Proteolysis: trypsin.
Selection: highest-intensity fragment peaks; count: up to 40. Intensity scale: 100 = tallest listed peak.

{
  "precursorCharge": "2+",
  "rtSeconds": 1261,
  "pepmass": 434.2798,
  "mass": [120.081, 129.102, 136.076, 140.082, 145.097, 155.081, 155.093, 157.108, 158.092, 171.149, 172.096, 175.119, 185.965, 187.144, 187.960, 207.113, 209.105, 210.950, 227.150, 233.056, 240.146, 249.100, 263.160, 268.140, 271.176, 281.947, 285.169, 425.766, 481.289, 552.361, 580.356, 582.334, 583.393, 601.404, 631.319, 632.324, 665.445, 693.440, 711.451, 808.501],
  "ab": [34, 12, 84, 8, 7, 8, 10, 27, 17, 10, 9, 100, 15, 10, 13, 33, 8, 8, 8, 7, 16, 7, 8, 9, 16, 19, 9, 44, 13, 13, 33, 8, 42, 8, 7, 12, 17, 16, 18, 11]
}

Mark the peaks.
175.119 y1+; 425.766 parent-NH3++; 583.393 y5+; 580.356 b5+; 157.108 y1-H2O+; 711.451 y6+; 158.092 y1-NH3+; 665.445 a6+; 271.176 y2-NH3+; 693.440 b6+; 552.361 a5+; 481.289 b4+; 268.140 b2-NH3+; 285.169 b2+

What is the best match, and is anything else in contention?
RQPVVIR [99%]

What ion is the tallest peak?
At m/z 175.119: y1+, corresponding to the last residue (R), charge 1+.

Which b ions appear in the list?
b2, b4, b5 and b6.

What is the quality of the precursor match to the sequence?
The calculated value is m/z 434.2798, and the resulting error is 0.0 ppm.